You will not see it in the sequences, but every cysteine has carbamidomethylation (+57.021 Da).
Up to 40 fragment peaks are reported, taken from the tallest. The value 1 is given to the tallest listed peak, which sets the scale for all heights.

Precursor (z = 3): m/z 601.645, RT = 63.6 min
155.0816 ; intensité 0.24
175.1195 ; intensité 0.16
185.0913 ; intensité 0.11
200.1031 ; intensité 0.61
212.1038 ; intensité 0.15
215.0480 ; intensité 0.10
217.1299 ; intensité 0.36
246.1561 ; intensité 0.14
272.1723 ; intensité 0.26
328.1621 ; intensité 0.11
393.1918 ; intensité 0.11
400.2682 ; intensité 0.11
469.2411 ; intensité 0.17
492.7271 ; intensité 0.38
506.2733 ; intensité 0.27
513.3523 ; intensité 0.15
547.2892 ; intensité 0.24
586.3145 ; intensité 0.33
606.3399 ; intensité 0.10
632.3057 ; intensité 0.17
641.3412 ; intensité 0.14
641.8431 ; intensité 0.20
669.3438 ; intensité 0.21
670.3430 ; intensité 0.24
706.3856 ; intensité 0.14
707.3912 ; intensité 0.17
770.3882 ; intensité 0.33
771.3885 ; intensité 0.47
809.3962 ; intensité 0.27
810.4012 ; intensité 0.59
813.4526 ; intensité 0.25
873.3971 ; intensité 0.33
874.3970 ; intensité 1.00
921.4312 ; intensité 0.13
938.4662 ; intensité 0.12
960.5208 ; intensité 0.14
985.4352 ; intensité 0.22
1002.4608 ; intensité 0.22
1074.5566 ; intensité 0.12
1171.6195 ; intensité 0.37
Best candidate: YPSGVQPNFGNELKPR, secure, 99%
Chemical formula: C81H123N23O24
Monoisotopic mass: 1801.9111 Da
Intensity explained: 28%
Source protein: Uncharacterized protein (RvY_08691-1, A0A1D1V6R2)
Residues: 59-74
Organism: Ramazzottius varieornatus
Peak labels: 175.12 [y1], 272.17 [y2], 400.27 [y3], 469.24 [internal PSGVQ], 513.35 [y4], 547.29 [y15+++], 586.31 [y10++], 632.31 [b6], 641.34 [y11-H2O++], 641.84 [y11-H2O++ isotope], 813.45 [y7], 960.52 [y8], 1074.56 [y9], 1171.62 [y10]

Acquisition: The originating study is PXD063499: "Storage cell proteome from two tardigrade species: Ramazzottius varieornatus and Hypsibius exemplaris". Organisms in this study: Ramazzottius varieornatus and Hypsibius exemplaris. The sample: material: storage cells; treatment: starved 48 h. Digestion was done with trypsin. The measurements used Orbitrap Exploris 480 as the mass spectrometer and HCD for fragmentation.